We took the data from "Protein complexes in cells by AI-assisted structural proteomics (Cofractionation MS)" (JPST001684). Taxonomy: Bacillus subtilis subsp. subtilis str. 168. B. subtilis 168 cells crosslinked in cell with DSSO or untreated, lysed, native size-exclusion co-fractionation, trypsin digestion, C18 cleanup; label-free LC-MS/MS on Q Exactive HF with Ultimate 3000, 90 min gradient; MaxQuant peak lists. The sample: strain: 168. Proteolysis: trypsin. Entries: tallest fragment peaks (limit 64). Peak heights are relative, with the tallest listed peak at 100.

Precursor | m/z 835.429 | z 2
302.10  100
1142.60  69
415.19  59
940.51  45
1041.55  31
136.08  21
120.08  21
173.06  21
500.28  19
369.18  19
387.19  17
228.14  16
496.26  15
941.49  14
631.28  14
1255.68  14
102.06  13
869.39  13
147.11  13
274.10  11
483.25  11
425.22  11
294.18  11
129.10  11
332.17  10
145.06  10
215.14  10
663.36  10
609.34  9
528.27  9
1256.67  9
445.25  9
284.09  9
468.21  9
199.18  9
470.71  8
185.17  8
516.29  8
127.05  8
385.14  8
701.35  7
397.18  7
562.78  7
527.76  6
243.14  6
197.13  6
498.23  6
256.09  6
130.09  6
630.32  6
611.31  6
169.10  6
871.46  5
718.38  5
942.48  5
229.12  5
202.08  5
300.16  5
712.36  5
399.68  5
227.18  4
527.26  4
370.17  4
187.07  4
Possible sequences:
- N(deam)GELLTTPAYLAFMK: 98%
Chemical formula: C77H120N16O23S | Explained intensity: 73% | Backbone bonds with an ion: 10 of 14 | Protein: 2-dehydropantoate 2-reductase (panE, O34661) | Position in protein: 197-211 | Protein's organism: Bacillus subtilis | Order not fixed by the main ion series: N1-G2, P8-Y10, F13-M14
Interpreted peaks:
- 147.11: y1
- 425.22: y3
- 496.26: y4
- 609.34: y5
- 940.51: y8
- 1041.55: y9
- 1142.60: y10
- 1255.68: y11
- 173.06: b2
- 302.10: b3
- 415.19: b4
- 528.27: b5
- 129.10: y1-H2O
- 130.09: y1-NH3
- 284.09: b3-H2O
- 397.18: b4-H2O
- 611.31: b6-H2O
- 712.36: b7-H2O
- 145.06: a2
- 274.10: a3
- 387.19: a4
- 500.28: a5
- 169.10: int(PA)
- 187.07: int(GE)
- 197.13: int(LT-H2O)
- 199.18: int(LL-CO)
- 215.14: int(LT)
- 227.18: int(LL)
- 243.14: int(EL)
- 300.16: int(GEL)
- 332.17: int(PAY)
- 445.25: int(PAYL)
- 663.36: int(PAYLAF)
- 102.06: Imm-E
- 120.08: Imm-F
- 136.08: Imm-Y